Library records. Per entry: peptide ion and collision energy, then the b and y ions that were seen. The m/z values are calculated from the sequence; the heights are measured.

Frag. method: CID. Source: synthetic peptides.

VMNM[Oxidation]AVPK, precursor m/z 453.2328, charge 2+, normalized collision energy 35
147.113(40) <y1>
231.116(190) <b2>
244.166(790) <y2>
338.178(40) <y6++>
343.234(60) <y3>
345.159(20) <b3>
403.699(120) <y7++>
414.271(50) <y4>
492.194(20) <b4>
561.307(50) <y5>
563.232(70) <b5>
662.300(630) <b6>
675.349(1000) <y6>
759.353(30) <b7>
806.390(120) <y7>

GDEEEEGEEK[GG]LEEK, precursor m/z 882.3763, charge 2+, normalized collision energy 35
276.155(70) <y2>
302.098(40) <b3>
405.198(130) <y3>
431.141(60) <b4>
518.282(300) <y4>
538.267(20) <y8++>
560.183(70) <b5>
602.788(20) <y9++>
667.310(40) <y10++>
689.226(110) <b6>
731.831(70) <y11++>
744.802(10) <b12++>
746.247(40) <b7>
760.420(340) <y5>
796.352(330) <y12++>
809.324(20) <b13++>
853.866(50) <y13++>
889.463(200) <y6>
1004.333(100) <b9>
1018.505(160) <y7>
1075.527(1000) <y8>
1204.569(460) <y9>
1246.471(150) <b10>
1333.612(220) <y10>
1359.555(180) <b11>
1462.654(30) <y11>
1488.597(140) <b12>
1617.640(80) <b13>

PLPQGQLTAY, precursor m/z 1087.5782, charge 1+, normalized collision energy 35
436.255(30) <b4>
493.277(20) <b5>
621.336(70) <b6>
652.330(20) <y6>
734.420(160) <b7>
835.467(100) <b8>
877.441(1000) <y8>
906.504(290) <b9>
990.525(20) <y9>

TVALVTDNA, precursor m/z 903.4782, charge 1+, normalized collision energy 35
272.160(71) <b3>
385.245(374) <b4>
420.173(212) <y4>
484.313(1000) <b5>
519.241(364) <y5>
585.361(283) <b6>
632.325(374) <y6>
700.388(727) <b7>
703.362(556) <y7>
814.430(748) <b8>

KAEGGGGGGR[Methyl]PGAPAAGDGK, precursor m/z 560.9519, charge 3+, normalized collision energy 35
200.139(20) <b2>
204.134(150) <y2>
319.161(20) <y3>
329.182(40) <b3>
376.183(10) <y4>
386.203(20) <b4>
420.714(10) <y10++>
421.217(110) <b10++>
443.225(20) <b5>
447.220(20) <y5>
500.246(10) <b6>
505.773(10) <y11++>
518.257(30) <y6>
533.773(50) <b13++>
534.283(50) <y12++>
591.305(50) <y14++>
615.310(40) <y7>
617.818(50) <b15++>
619.815(50) <y15++>
648.326(130) <y16++>
653.337(50) <b16++>
676.837(380) <y17++>
681.847(30) <b17++>
686.347(10) <y8>
739.361(1000) <b18++>
741.358(450) <y18++>
743.368(20) <y9>
767.871(130) <b19++>
776.877(560) <y19++>
840.421(90) <y10>
841.427(30) <b10>

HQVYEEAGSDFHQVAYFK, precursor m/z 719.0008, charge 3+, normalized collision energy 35
266.125(149) <b2>
294.181(108) <y2>
314.179(27) <y5++>
329.153(68) <b5++>
365.193(68) <b3>
378.208(41) <y6++>
393.674(27) <b6++>
429.193(68) <b7++>
446.737(149) <y7++>
457.245(162) <y3>
457.704(68) <b8++>
501.220(41) <b9++>
520.272(270) <y8++>
528.282(243) <y4>
558.733(95) <b10++>
577.785(149) <y9++>
621.301(68) <y10++>
627.350(189) <y5>
632.267(95) <b11++>
649.812(108) <y11++>
657.299(149) <b5>
685.330(284) <y12++>
700.797(230) <b12++>
749.852(54) <y13++>
755.409(230) <y6>
764.826(257) <b13++>
786.342(176) <b6>
814.373(284) <y14++>
849.879(392) <b15++>
857.379(162) <b7>
892.468(230) <y7>
895.905(459) <y15++>
914.400(95) <b8>
931.411(257) <b16++>
945.439(1000) <y16++>
1001.432(270) <b9>
1004.945(284) <b17++>
1009.468(432) <y17++>
1039.536(108) <y8>
1116.459(162) <b10>
1154.563(68) <y9>
1241.595(41) <y10>
1263.528(108) <b11>
1298.616(54) <y11>
1369.654(27) <y12>
1498.696(14) <y13>

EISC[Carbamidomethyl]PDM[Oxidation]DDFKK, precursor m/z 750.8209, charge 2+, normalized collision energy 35
243.134(40) <b2>
275.208(20) <y2>
330.166(30) <b3>
400.186(30) <y6++>
422.276(160) <y3>
457.700(50) <y7++>
490.197(90) <b4>
506.226(170) <y8++>
537.303(120) <y4>
586.242(270) <y9++>
587.249(50) <b5>
629.758(740) <y10++>
652.330(90) <y5>
677.768(50) <b11++>
686.300(240) <y11++>
702.276(270) <b6>
799.365(470) <y6>
914.392(60) <y7>
964.339(50) <b8>
1011.445(1000) <y8>
1079.366(100) <b9>
1171.476(120) <y9>
1226.434(20) <b10>
1258.508(130) <y10>
1354.529(70) <b11>

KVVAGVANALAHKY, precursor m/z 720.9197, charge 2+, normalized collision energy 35
310.176(357) <y2>
313.205(214) <b7++>
327.239(179) <b3>
370.227(179) <b8++>
398.276(107) <b4>
447.235(143) <y3>
455.298(71) <b5>
518.272(214) <y4>
554.366(929) <b6>
557.804(71) <y11++>
566.335(179) <b12++>
607.338(428) <y12++>
625.403(857) <b7>
630.383(1000) <b13++>
631.356(607) <y5>
656.872(322) <y13++>
702.393(250) <y6>
810.483(71) <b9>
816.436(143) <y7>
887.473(250) <y8>
923.567(107) <b10>
986.542(107) <y9>
994.604(250) <b11>
1043.563(322) <y10>
1114.600(357) <y11>
1131.663(322) <b12>
1213.669(179) <y12>